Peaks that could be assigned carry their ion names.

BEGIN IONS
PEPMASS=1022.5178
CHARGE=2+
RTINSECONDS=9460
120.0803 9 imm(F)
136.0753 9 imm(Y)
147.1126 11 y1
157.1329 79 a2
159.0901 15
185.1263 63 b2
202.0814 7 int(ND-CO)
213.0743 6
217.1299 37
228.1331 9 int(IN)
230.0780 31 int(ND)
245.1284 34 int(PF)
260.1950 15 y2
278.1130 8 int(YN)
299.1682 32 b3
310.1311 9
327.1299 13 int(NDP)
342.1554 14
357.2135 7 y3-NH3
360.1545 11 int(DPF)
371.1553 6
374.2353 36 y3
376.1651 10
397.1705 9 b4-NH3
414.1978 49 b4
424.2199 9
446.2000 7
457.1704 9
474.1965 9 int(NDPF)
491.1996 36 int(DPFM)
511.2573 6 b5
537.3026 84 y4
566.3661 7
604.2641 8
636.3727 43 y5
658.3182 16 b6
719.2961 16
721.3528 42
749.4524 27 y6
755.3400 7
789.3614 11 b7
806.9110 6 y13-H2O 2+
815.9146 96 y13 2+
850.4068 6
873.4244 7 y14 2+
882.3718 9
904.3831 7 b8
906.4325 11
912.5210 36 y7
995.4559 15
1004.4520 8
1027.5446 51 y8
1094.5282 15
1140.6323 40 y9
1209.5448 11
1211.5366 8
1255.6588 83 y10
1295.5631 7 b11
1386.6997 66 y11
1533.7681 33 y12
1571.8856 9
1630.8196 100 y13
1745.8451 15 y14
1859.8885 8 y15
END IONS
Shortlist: {"AINDPFMDLDYLVYNLK": "90%"}
Formula: C95H142N20O28S
Calculated mass: 2043.0023 Da
Mass error: +9.2 ppm
Bonds covered: 15 of 16
Neutral mass: 2043.021 Da
Residues the ladder does not order: A1-I2

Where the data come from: The protease here was trypsin. Spectrometer: LTQ Orbitrap Elite.